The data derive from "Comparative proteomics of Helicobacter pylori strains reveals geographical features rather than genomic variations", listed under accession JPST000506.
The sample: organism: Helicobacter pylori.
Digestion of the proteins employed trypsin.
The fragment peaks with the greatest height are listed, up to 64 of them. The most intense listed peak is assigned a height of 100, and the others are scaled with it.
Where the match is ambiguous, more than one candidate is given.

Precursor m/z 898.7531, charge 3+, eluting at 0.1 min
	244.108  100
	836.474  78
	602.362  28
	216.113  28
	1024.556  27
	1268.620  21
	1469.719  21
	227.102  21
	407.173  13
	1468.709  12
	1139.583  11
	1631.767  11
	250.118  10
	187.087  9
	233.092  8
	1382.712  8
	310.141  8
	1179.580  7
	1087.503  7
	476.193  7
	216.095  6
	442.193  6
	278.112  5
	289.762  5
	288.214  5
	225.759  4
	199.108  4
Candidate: GWYNPETNTYSLEDSTPHGSLLGR (confidence 90%)
Mods: none; Molecular formula: C118H172N32O41; Matched intensity: 78%; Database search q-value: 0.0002; Neutral mass: 2693.237 Da; Order not shown by the fragments: G1-W2, P5-L12, S15-T16, P17-H18, G19-R24
Assignments:
602.362	y6
836.474	y8
1024.556	y10
1139.583	y11
1268.620	y12
1087.503	y20^2
244.108	b2
407.173	b3
216.113	a2
199.108	int(TP)
216.095	int(TN)
227.102	int(PE)
250.118	int(YN-CO)
278.112	int(YN)
442.193	int(NPET)